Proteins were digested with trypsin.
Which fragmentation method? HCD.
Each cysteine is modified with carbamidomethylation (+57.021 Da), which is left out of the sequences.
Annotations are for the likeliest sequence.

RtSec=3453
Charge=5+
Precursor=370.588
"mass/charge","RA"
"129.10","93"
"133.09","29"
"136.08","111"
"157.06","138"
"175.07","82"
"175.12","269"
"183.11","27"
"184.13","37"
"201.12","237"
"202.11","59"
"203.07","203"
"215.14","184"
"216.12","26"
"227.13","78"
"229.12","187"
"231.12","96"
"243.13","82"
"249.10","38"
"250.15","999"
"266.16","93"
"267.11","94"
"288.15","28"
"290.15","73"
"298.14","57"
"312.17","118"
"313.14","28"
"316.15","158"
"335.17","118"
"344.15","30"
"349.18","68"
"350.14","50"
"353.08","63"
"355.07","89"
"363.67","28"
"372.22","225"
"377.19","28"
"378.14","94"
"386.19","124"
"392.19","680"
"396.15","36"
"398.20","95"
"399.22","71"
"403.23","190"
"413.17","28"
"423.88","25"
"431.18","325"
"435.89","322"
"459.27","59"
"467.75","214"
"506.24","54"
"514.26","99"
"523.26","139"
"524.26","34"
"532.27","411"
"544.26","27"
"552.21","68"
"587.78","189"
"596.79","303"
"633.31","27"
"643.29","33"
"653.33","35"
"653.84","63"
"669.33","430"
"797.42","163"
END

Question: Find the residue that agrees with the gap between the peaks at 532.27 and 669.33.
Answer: The observed gap, 137.06, agrees with the residue mass of histidine (H), 137.06.

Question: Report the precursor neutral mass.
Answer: With 1.00728 as the proton mass, (m/z − 1.00728) × 5 = 1847.904 Da.

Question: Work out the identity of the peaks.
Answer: y1 +R 175.12; y2 +D 290.15; y3 +L 403.23; y4 +E 532.27; y5 +H 669.33; y5^2 335.17; y6 +K 797.42; y6^2 399.22; y7^2 +H 467.75; y7^3 312.17; y9^2 +EE 596.79; y9^3 398.20; y10^2 +L 653.33; y10^3 435.89; b2 +SD 203.07; b3 +I 316.15; b4 +D 431.18; b5 +L 544.26; y4-H2O 514.26; y8-H2O^2 523.26; y9-H2O^2 587.78; b3-H2O 298.14; b4-H2O 413.17; a2 175.07; a3 288.15; internal DI-CO 201.12; internal LE-CO 215.14; internal DI 229.12; internal LE 243.13; internal EH-H2O 249.10; internal HK 266.16; internal EH 267.11; internal DID 344.15; internal EEH-H2O 378.14; internal EEH 396.15

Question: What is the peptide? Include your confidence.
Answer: SDIDLLEEHKHELDR
Reliability: high

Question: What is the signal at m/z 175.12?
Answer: The identity of the m/z 175.12 peak is y1: the last residue (R), charge 1+.

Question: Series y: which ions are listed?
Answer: y1, y2, y3, y4, y5, y6, y7, y9 and y10.